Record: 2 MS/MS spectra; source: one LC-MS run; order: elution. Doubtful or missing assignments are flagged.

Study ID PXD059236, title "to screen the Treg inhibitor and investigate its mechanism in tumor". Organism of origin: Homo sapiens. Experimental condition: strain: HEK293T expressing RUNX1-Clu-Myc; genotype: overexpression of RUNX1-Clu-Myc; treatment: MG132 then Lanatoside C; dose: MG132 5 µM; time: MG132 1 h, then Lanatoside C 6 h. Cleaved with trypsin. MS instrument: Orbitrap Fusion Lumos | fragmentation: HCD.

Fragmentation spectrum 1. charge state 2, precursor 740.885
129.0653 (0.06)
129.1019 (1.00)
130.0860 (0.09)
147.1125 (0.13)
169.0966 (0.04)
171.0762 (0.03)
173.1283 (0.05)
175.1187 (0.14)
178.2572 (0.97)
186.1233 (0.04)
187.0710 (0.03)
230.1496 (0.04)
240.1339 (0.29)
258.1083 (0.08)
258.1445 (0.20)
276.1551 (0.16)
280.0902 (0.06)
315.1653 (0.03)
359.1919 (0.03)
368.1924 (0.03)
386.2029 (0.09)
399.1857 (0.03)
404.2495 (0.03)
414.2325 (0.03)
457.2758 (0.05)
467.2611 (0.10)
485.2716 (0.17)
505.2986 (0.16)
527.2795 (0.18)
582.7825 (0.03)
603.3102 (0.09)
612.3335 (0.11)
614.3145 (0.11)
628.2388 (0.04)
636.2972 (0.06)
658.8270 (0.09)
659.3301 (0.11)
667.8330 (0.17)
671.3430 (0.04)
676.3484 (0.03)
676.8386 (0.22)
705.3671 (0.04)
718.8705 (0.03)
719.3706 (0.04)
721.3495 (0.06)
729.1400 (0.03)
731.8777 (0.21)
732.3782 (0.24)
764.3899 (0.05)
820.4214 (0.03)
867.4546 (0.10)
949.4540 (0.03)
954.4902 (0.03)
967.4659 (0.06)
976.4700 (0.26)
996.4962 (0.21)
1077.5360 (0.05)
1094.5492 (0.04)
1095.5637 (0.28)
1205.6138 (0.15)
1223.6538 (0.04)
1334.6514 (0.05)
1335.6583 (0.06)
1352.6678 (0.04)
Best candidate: AGEKVEKPDTKEK plus a sodium ion in place of a proton (+21.982 Da), site not determined (high, 90%)
Peak identities: {"y1": 147.1125, "y2": 276.1551, "y3": 404.2495, "y4": 505.2986, "y6 2+": 359.1919, "y8": 996.4962, "y9": 1095.5637, "y10": 1223.6538, "y10 2+": 612.3335, "y12 2+": 705.3671, "b2": 129.0653, "b3": 258.1083, "b4": 386.2029, "b5": 485.2716, "b6": 636.2972, "b7": 764.3899, "b9": 976.4700, "b11": 1205.6138, "b11 2+": 603.3102, "b12": 1334.6514, "b12 2+": 667.8330, "y1-H2O": 129.1019, "y1-NH3": 130.0860, "y2-H2O": 258.1445, "y7-H2O 2+": 414.2325, "b4-H2O": 368.1924, "b5-H2O": 467.2611, "b12-H2O 2+": 658.8270, "a5": 457.2758, "p-H2O 2+": 731.8777, "int GE": 187.0710, "int TK": 230.1496, "int GEK": 315.1653, "b12-H2O 2+ M+1": 659.3301, "p-H2O 2+ M+1": 732.3782, "b12 M+1": 1335.6583}

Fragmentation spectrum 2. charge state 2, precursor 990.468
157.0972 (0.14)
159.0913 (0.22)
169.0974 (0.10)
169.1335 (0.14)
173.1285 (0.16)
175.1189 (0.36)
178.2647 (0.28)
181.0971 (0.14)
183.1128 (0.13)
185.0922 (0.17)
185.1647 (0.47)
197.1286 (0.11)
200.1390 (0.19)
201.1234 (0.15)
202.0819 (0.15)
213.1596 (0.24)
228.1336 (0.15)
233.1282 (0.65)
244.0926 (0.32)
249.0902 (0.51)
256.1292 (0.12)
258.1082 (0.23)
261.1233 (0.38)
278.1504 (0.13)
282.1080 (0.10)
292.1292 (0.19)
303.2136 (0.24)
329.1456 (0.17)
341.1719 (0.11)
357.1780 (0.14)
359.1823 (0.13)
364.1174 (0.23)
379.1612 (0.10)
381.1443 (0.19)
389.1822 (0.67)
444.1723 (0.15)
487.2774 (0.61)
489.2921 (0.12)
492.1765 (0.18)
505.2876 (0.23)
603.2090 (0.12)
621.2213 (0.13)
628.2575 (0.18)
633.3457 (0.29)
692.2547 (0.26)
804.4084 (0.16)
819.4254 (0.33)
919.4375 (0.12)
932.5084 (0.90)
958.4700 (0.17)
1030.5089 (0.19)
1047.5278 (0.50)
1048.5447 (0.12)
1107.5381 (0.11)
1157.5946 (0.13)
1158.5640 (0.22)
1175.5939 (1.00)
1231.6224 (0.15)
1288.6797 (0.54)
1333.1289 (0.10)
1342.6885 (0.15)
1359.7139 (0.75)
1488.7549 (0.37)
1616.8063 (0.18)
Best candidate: M[Oxidation]TDQEAIQDLWQW[Oxidation]RK (moderate, 70%)
Peak identities: {"y2": 303.2136, "y3": 505.2876, "y4": 633.3457, "y5": 819.4254, "y6": 932.5084, "y7": 1047.5278, "y8": 1175.5939, "y9": 1288.6797, "y10": 1359.7139, "y11": 1488.7549, "y12": 1616.8063, "b2": 249.0902, "b3": 364.1174, "b4": 492.1765, "b5": 621.2213, "b6": 692.2547, "y3-H2O": 487.2774, "y7-NH3": 1030.5089, "y8-NH3": 1158.5640, "y10-NH3": 1342.6885, "b2-CH4SO": 185.0922, "b5-H2O": 603.2090, "b6-CH4SO": 628.2575, "p-CH4SO 2+": 958.4700, "int DQ": 244.0926, "int QE": 258.1082, "int QEA": 329.1456, "int IQD": 357.1780, "int W[Oxidation]R": 359.1823, "int DQEA": 444.1723, "immonium W": 159.0913}